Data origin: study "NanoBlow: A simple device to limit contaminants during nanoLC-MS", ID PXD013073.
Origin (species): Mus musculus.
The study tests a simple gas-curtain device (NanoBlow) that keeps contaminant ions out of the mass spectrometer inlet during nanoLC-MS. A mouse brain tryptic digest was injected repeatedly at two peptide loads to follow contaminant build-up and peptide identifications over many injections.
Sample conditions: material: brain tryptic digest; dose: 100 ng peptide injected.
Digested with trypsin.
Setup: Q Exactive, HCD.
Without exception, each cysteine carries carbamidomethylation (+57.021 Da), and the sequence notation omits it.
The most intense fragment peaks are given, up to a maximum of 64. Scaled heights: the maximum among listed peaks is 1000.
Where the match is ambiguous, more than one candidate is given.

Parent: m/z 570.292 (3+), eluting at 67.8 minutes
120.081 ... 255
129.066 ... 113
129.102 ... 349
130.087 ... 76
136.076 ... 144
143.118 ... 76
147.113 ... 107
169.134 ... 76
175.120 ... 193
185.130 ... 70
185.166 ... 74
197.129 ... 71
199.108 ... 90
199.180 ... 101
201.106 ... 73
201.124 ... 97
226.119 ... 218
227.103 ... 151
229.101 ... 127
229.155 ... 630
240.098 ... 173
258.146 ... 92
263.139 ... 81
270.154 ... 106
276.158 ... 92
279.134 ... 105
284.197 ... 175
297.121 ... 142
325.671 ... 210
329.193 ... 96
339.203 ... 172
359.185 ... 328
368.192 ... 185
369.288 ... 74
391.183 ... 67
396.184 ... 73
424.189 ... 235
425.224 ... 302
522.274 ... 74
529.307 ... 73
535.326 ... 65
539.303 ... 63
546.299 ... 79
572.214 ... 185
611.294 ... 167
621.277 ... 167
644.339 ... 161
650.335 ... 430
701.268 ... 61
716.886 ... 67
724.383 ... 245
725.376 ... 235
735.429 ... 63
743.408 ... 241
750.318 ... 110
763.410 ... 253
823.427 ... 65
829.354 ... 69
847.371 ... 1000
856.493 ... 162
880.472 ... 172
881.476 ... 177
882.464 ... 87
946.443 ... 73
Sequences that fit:
* PMPVPQLVPETEDEK (99%)
Modified residues: none
Elemental formula: C75H121N17O26S
Explained intensity: 39%
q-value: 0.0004
Protein: Cytosolic acyl coenzyme A thioester hydrolase (Acot7, Q91V12)
Residues: 342-356
Taxon: Mus musculus
Precursor neutral mass: 1707.854 Da
Residues the ladder does not order: P1-M2, P3-V4, T11-E12
Ion assignments:
mz,ion
129.102,y1-H2O
130.087,y1-NH3
147.113,y1
201.106,a2
229.101,b2
258.146,y2-H2O
276.158,y2
339.203,int PQL
391.183,y3
424.189,y7++
425.224,b4
522.274,b5
535.326,int PVPQL
621.277,y5
650.335,b6
701.268,int PETEDE
735.429,a7
750.318,y6
763.410,b7
829.354,y7-H2O
847.371,y7
946.443,y8